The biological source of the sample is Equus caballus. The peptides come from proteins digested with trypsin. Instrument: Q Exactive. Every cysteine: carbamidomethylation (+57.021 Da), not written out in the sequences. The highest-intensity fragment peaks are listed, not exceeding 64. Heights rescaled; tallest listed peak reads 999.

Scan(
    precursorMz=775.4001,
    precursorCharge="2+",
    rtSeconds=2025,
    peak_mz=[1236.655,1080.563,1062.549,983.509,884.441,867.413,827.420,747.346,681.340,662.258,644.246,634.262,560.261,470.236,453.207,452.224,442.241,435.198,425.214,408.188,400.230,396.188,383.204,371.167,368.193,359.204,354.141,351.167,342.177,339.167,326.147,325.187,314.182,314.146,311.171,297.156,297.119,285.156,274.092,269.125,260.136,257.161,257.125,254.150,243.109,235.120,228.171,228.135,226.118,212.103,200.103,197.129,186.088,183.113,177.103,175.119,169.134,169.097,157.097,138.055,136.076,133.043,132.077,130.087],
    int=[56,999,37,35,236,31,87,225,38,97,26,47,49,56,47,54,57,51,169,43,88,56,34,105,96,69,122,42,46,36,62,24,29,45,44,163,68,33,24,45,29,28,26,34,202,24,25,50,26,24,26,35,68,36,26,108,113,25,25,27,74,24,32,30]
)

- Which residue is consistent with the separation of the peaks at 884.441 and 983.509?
  Measured gap 99.068 versus residue mass 99.068: a match to valine (V).

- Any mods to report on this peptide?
  Negative.

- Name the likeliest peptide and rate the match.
  GGQAGVPVGPGLCPQR (confidence 0.99)

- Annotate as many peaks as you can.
  175.119 (y1); 400.230 (y3); 560.261 (y4); 827.420 (y7); 884.441 (y8); 983.509 (y9); 1080.563 (y10); 1236.655 (y12); 243.109 (b3); 314.146 (b4); 371.167 (b5); 470.236 (b6); 383.204 (y3-NH3); 867.413 (y8-NH3); 297.119 (b4-NH3); 354.141 (b5-NH3); 452.224 (b6-H2O); 453.207 (b6-NH3); 442.241 (a6); 157.097 (internal GV); 169.134 (internal VP-CO); 186.088 (internal GQ); 197.129 (internal VP); 200.103 (internal QA); 212.103 (internal GPG); 226.118 (internal PQ); 228.135 (internal AGV); 254.150 (internal GVP); 257.125 (internal GQA); 311.171 (internal VGPG); 325.187 (internal AGVP); 133.043 (C(cam) immonium)

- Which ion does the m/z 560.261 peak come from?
  For m/z 560.261, the assignment is y4: the last 4 residues (CPQR), charge 1+.

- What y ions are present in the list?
  y1, y3, y4, y7, y8, y9, y10 and y12.